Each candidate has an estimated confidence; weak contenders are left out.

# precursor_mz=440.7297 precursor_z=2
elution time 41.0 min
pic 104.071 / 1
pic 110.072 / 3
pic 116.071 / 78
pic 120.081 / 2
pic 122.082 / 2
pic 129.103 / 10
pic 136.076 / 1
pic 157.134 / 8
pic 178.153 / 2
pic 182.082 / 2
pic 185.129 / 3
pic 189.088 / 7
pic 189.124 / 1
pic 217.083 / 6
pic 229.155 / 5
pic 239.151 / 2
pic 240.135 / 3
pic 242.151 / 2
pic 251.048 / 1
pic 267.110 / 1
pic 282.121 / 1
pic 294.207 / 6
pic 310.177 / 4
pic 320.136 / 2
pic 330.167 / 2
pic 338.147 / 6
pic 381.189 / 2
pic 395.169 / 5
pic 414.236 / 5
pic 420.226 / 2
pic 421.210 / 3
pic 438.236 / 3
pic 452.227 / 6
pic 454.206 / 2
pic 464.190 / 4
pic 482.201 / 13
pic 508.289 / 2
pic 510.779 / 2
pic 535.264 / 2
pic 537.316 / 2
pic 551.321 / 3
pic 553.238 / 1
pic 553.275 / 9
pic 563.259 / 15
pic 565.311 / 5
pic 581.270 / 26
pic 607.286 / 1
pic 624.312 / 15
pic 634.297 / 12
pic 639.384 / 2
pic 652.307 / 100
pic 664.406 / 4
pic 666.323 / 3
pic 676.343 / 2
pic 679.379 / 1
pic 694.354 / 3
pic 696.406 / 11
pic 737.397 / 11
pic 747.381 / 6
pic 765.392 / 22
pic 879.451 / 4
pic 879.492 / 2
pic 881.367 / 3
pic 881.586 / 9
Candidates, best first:
1. AEHGSVALP - 99%
Modifications: none
Molecular formula: C38H61N11O13
Precursor error: -0.2 ppm
Share of listed intensity explained: 72%
Bonds covered: 6 of 8
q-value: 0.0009
From protein: Talin-2 (TLN2, Q9Y4G6)
Protein positions: 445-453
Organism: Homo sapiens
Measured neutral mass: 879.445 Da
Assigned peaks: 652.307 b7; 116.071 y1; 581.270 b6; 765.392 b8; 563.259 b6-18; 624.312 a7; 482.201 b5; 634.297 b7-18; 737.397 a8; 553.275 a6; 157.134 int AL-28; 338.147 b3; 747.381 b8-18; 395.169 b4; 229.155 y2; 464.190 b5-18; 110.072 H immonium; 185.129 int AL; 454.206 a5; 320.136 b3-18; 381.189 int HGSV; 282.121 int HGS; 267.110 int EH

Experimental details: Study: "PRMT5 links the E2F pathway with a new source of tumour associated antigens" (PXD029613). The sample was sourced from Homo sapiens. The sample: strain: HCT116; material: colon cancer cells. Measurement was carried out with no protease digestion. Mass spectrometer: Orbitrap Fusion Lumos.